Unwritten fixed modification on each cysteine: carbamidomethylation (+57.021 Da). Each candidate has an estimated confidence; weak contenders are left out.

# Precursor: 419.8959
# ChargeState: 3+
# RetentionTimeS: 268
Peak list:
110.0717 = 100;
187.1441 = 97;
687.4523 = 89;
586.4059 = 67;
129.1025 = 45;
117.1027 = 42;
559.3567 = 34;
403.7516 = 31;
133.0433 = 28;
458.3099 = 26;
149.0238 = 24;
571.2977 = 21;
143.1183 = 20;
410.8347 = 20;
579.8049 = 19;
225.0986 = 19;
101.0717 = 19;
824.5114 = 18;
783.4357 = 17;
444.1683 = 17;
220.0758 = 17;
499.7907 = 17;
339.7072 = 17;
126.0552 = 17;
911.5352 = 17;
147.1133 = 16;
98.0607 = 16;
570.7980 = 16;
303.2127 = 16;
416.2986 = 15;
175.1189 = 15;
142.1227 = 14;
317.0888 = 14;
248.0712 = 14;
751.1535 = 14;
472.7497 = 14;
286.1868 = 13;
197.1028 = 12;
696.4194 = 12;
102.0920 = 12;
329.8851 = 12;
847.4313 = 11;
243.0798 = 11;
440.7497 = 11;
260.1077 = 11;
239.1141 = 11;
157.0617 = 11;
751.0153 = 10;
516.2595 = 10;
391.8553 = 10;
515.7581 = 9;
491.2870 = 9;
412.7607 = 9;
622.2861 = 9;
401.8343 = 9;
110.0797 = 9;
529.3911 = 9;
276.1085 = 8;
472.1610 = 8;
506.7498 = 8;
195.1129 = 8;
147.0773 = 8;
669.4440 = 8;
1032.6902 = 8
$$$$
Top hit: VCSSHTGLIRK
Estimated probability: 99%
Could also be: nothing close
PTMs: only the fixed ones
Calculated mass: 1256.6659 Da
Error: -0.1 ppm
Matched intensity: 46%
Backbone bonds with an ion: 10 of 10
Protein: Small ribosomal subunit protein uS14A (RPS29A, P41057)
Position in protein: 23-33
Species: Saccharomyces cerevisiae
Peaks accounted for:
imm. H 110.0717
y1-H2O 129.1025
imm. C(cam) 133.0433
y1 147.1133
b2 260.1077
y2-NH3 286.1868
y2 303.2127
y7-H2O++ 403.7516
y7++ 412.7607
y3 416.2986
CSSH internal 472.1610
y9-NH3++ 491.2870
y9++ 499.7907
y4 529.3911
y10-H2O++ 570.7980
y10-NH3++ 571.2977
y10++ 579.8049
y5 586.4059
y6-H2O 669.4440
y6 687.4523
y7 824.5114
y8 911.5352

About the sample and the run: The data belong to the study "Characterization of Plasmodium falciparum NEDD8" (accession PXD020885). The sample was prepared from Saccharomyces cerevisiae. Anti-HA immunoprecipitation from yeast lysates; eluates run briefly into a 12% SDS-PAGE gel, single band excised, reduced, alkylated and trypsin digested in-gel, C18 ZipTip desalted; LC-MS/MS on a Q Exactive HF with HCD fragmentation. Sample conditions: strain: BY4741; material: anti-HA immunoprecipitate of cell lysate; genotype: wild type; treatment: anti-HA immunoprecipitation; medium: YPD; extract: in-gel tryptic digest. The proteins had been digested by trypsin. Tandem mass spectra were obtained on Q Exactive HF by means of HCD fragmentation.